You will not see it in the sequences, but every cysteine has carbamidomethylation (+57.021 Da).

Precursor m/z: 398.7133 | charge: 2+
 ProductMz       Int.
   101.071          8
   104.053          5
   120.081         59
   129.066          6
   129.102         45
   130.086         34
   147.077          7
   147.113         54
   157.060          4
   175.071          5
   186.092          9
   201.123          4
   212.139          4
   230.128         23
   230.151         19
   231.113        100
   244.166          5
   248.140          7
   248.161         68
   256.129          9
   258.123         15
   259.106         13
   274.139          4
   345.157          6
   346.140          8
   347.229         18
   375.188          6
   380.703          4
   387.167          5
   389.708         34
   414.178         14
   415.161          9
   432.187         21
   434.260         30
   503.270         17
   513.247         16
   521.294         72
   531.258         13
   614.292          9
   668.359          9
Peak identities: {"147.113": "y1+", "248.161": "y2+", "347.229": "y3+", "434.260": "y4+", "521.294": "y5+", "668.359": "y6+", "129.102": "y1-H2O+", "130.086": "y1-NH3+", "230.151": "y2-H2O+", "258.123": "b2-H2O+", "259.106": "b2-NH3+", "345.157": "b3-H2O+", "346.140": "b3-NH3+", "432.187": "b4-H2O+", "531.258": "b5-H2O+", "101.071": "a1+", "248.140": "a2+", "389.708": "parent-H2O++", "147.077": "int(SS-CO)", "157.060": "int(SS-H2O)", "175.071": "int(SS)", "201.123": "int(VT)", "256.129": "int(SSV-H2O)", "274.139": "int(SSV)", "375.188": "int(SSVT)", "120.081": "imm. F"}
Leading candidate: QFSSVTK
Confidence: secure
PTMs: none
Backbone bonds with an ion: 6 of 6
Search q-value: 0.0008
Organism: Homo sapiens
Cleavage: one end was not made by the enzyme
Order not fixed by the main ion series: none

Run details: Digestion of the proteins employed trypsin. Instrument used: Q Exactive. Fragmentation used: HCD.